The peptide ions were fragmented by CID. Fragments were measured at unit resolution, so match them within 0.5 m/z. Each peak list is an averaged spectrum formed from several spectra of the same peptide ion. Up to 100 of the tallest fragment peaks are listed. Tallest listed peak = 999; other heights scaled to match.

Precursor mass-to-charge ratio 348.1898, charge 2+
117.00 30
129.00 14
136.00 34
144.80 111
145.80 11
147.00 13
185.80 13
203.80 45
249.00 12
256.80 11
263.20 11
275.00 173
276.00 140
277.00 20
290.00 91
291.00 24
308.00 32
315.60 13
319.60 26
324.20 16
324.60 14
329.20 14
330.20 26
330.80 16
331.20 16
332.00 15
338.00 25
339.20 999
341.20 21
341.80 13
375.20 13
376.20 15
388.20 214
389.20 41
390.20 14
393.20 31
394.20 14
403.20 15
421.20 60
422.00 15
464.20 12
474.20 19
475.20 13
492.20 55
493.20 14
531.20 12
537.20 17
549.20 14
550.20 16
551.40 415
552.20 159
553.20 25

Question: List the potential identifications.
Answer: GSYLAGK
Estimated probability: 99%

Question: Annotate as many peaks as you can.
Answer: y3 +AGK (275.00); y4 +L (388.20); y5 +Y (551.40); y6++ +S (319.60); b2 +GS (144.80); b3 +Y (308.00); b4 +L (421.20); b5 +A (492.20); b3-H2O (290.00); a2 (117.00); a4 (393.20); prec-H2O++ (339.20); imm(Y) (136.00); y4 13C (389.20); b5 13C (493.20)